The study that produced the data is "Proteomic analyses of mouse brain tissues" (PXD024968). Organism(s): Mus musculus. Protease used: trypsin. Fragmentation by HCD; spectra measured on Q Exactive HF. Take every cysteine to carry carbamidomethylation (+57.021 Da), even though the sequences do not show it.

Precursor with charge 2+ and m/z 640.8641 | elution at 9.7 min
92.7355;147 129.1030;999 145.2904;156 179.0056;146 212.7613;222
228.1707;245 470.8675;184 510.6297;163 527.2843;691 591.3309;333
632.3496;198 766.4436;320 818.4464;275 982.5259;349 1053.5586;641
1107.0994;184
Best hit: KVPPAKAPEESK
Match confidence: uncertain, 60%
Other possibilities: another sequence or form (uncertain, 40%)
Assigned peaks:
  129.10 y1-H2O
  527.28 y10²⁺
  1053.56 y10
  228.17 b2
  632.35 p-NH3²⁺